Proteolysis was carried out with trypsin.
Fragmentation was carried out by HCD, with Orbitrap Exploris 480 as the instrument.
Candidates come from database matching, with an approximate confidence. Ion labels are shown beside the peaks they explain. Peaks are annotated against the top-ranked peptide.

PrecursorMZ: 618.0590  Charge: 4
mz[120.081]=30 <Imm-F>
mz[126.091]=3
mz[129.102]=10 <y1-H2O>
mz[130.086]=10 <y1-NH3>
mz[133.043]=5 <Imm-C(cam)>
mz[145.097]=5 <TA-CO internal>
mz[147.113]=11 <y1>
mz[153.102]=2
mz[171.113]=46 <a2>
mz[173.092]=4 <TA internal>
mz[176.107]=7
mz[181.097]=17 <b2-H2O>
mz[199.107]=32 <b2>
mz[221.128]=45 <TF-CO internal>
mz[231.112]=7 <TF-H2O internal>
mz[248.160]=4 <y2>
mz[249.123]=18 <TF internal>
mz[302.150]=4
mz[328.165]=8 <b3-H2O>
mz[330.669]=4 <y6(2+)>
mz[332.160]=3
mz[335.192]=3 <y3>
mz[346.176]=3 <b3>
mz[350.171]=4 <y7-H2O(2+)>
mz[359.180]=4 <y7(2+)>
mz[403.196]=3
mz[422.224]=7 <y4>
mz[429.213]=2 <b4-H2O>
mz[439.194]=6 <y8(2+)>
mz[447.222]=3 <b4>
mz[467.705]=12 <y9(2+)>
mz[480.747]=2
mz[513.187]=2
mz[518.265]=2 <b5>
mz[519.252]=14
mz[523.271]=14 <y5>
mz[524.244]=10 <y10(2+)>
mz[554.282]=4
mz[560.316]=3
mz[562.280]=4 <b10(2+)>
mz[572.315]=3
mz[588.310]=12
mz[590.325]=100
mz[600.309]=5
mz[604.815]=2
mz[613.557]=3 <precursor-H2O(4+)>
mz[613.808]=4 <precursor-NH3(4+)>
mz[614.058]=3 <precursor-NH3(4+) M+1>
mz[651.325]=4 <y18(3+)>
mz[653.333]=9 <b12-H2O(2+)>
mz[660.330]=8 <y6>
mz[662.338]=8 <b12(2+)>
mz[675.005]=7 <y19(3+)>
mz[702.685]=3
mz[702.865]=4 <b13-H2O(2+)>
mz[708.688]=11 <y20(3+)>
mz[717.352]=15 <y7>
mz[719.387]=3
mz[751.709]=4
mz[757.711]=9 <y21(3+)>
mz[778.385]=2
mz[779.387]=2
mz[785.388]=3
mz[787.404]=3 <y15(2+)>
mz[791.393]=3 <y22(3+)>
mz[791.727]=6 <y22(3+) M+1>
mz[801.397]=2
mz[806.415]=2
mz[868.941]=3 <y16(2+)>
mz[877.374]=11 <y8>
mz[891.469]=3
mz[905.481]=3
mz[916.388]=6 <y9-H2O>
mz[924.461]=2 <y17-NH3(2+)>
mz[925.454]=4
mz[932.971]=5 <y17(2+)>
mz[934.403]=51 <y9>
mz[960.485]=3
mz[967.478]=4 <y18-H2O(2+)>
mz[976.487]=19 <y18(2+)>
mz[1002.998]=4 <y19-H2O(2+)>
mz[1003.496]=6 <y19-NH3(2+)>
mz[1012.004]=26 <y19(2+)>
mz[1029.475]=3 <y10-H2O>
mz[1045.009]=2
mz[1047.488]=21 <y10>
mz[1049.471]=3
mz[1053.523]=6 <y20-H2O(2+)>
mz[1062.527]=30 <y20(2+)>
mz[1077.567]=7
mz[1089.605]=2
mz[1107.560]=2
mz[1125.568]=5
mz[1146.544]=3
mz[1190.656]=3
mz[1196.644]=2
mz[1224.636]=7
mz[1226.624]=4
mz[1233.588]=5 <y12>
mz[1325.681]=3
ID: PTFTASQYRALSVLGC(+57.02)GHTSSTK, 99%
PTMs: carbamidomethylation on C16 | Formula: C106H169N31O35S | Theoretical neutral mass: 2468.2118 Da | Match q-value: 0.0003 | Observed mass: 2468.207 Da | Peptide ends: one end was not made by the enzyme | Order taken from the database: R9-A10